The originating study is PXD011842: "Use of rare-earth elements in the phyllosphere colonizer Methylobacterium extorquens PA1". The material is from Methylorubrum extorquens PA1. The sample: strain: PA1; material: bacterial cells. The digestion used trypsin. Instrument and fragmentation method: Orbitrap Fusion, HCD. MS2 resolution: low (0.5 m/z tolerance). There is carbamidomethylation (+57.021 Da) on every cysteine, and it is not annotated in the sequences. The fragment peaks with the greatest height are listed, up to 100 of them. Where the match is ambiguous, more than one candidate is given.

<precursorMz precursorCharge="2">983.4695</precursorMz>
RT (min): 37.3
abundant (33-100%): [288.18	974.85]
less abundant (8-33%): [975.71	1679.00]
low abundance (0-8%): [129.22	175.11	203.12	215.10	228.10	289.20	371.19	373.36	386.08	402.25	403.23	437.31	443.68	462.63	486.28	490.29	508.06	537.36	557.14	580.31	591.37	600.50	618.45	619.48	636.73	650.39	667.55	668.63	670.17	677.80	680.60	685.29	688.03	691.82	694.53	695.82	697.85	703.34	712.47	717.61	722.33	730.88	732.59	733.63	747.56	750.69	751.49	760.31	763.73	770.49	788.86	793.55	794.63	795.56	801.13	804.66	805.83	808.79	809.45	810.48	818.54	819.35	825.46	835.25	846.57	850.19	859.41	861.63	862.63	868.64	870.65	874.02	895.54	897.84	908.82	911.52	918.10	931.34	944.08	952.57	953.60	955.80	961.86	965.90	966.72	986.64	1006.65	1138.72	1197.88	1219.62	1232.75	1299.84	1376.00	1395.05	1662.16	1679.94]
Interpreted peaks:
175.11 → y1
288.18 → y2
490.29 → y4
591.37 → y5
747.56 → y6
228.10 → b2
1219.62 → b12
1679.00 → b16
974.85 → p-H2O++
1679.94 → b16 isotope
Leading candidate: QVTMLNSGESGDRTSDLR (near certain, 99%)
PTMs: none
Molecular formula: C77H132N26O32S
Calculated mass: 1964.9222 Da
Bond coverage: 6 of 17
Neutral mass: 1964.924 Da